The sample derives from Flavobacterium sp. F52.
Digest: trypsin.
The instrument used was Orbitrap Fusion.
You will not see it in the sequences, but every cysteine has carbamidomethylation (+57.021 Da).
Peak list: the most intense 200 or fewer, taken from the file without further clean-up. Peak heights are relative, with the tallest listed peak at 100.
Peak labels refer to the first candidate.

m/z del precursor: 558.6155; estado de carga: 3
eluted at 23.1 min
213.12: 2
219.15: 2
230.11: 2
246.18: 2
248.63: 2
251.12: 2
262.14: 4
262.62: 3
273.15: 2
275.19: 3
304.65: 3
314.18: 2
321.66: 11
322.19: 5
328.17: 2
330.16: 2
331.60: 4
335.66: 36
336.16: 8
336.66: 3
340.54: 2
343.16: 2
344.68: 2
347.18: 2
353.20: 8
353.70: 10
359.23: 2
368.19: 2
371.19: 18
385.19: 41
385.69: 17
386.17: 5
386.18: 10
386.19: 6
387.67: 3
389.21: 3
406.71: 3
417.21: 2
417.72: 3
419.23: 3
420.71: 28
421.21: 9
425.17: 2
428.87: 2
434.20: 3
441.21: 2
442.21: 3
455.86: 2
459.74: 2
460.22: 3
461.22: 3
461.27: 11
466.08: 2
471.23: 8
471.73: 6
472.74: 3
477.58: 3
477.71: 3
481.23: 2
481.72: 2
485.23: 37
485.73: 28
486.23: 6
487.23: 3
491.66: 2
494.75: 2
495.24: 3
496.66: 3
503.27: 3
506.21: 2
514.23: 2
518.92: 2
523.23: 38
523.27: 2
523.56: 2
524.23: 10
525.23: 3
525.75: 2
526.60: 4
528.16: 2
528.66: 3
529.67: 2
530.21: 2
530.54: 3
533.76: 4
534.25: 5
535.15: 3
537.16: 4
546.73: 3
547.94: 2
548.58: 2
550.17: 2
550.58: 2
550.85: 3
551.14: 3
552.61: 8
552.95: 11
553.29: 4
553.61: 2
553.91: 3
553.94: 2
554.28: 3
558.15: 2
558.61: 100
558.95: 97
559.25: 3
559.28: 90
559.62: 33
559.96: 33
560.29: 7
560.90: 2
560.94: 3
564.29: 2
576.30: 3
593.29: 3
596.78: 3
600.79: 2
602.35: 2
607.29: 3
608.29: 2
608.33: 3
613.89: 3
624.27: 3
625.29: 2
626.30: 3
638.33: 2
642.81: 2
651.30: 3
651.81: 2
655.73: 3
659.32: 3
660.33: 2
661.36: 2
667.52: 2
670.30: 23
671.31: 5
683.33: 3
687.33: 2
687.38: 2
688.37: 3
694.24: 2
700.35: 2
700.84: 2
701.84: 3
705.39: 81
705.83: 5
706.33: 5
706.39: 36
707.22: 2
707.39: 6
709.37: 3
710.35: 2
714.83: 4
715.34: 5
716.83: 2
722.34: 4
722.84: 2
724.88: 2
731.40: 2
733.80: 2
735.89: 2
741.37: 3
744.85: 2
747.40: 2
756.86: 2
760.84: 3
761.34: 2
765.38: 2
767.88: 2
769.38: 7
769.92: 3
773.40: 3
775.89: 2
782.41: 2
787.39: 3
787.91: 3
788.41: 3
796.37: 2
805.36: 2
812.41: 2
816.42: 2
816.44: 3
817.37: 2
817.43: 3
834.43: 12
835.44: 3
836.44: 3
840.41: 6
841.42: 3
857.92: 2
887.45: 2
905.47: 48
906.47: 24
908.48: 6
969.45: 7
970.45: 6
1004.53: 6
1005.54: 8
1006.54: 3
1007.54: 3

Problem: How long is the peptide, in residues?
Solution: Residue count: 14.

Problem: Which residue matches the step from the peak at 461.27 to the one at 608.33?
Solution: Observed 147.06, residue mass 147.07, matched to phenylalanine (F).

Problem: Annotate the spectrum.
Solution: 246.18 -> y2, 461.27 -> y4, 608.33 -> y5, 705.39 -> y6, 353.20 -> y6++, 834.43 -> y7, 417.72 -> y7++, 905.47 -> y8, 1004.53 -> y9, 576.30 -> y10++, 386.17 -> b3, 523.23 -> b4, 670.30 -> b5, 335.66 -> b5++, 769.38 -> b6, 385.19 -> b6++, 840.41 -> b7, 420.71 -> b7++, 969.45 -> b8, 485.23 -> b8++, 533.76 -> b9++, 607.29 -> b10++, 714.83 -> b12++, 687.38 -> y6-H2O, 688.37 -> y6-NH3, 344.68 -> y6-NH3++, 816.42 -> y7-H2O, 887.45 -> y8-H2O, 506.21 -> b4-NH3, 705.83 -> b12-H2O++, 706.33 -> b12-NH3++, 495.24 -> a4, 741.37 -> a6, 812.41 -> a7, 552.61 -> prec-H2O+++, 552.95 -> prec-NH3+++, 558.61 -> prec+++, 460.22 -> internal PFSQ, 559.28 -> internal PFSQV, 336.16 -> b5++ iso1, 385.69 -> b6++ iso1, 386.19 -> b6++ iso2, 421.21 -> b7++ iso1, 485.73 -> b8++ iso1, 486.23 -> b8++ iso2, 524.23 -> b4 iso1, 525.23 -> b4 iso2, 534.25 -> b9++ iso1, 558.95 -> prec+++ iso1, 560.29 -> internal PFSQV iso1, 671.31 -> b5 iso1, 706.39 -> y6 iso1, 707.39 -> y6 iso2, 715.34 -> b12++ iso1, 835.44 -> y7 iso1, 836.44 -> y7 iso2, 841.42 -> b7 iso1, 906.47 -> y8 iso1, 970.45 -> b8 iso1

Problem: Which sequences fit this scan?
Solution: NRDHFVAEPFSQVK, confident, 99%

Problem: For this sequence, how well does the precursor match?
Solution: Taking 558.6180 as the calculated m/z, the error equals -4.5 ppm.

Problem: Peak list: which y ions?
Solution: y2, y4, y5, y6, y7, y8, y9 and y10.

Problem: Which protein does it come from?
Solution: NADH-quinone oxidoreductase subunit F (SAMN02927916_0702, A0ABY0L8Y9, Flavobacterium anhuiense), residues 434 to 447; the same sequence is also encoded elsewhere (other genes: 2).